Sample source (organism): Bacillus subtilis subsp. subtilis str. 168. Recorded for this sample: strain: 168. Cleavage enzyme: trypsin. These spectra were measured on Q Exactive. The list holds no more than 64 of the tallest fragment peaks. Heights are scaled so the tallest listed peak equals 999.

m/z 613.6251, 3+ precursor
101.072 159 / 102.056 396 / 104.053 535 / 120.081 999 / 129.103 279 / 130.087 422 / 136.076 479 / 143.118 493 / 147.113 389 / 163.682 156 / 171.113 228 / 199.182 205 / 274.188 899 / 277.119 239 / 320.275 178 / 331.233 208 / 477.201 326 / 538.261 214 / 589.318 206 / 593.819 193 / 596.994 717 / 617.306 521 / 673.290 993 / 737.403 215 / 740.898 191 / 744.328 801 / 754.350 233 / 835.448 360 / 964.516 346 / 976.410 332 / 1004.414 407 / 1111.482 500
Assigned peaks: 101.072 imm. Q; 104.053 imm. M; 120.081 imm. F; 136.076 imm. Y; 143.118 a2; 171.113 b2; 274.188 y2; 617.306 b6; 754.350 b7
Match: AVGFNQHASQYAGM[+15.9949]SVR
Est. probability: 0.50
Not ruled out: ERTGNDAMEVFEQALK at M+1 - 0.30
Neutral mass: 1837.853 Da